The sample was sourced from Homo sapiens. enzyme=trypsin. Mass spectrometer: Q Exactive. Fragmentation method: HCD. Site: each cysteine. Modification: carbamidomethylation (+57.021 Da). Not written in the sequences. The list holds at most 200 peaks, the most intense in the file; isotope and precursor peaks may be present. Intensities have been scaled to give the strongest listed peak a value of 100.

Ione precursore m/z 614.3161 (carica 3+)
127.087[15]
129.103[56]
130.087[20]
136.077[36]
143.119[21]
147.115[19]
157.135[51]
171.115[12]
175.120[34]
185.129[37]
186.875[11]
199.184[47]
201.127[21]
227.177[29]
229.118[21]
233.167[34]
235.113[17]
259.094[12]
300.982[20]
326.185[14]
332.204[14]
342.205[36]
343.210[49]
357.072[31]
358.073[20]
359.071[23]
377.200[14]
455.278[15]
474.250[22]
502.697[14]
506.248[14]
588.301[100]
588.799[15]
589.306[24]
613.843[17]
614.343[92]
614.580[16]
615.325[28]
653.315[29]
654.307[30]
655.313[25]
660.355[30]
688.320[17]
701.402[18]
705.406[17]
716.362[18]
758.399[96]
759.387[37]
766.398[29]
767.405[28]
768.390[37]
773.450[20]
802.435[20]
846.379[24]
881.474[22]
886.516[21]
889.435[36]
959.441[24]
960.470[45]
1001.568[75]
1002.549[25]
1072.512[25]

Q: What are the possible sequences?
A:
1) ALFATETFAMGINMPAR	99%

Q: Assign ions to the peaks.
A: 588.301 y5, 758.399 y7, 157.135 a2, 343.210 y3, 960.470 y9, 185.129 b2, 889.435 y8, 175.120 y1, 589.306 y5+i, 474.250 y4, 229.118 y4-NH3(2+), 716.362 b7-H2O, 326.185 y3-NH3

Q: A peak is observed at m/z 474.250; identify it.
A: m/z: 474.250 | Ion: y4 | Description: the last 4 residues (MPAR), charge 1+

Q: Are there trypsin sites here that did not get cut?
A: No missed sites.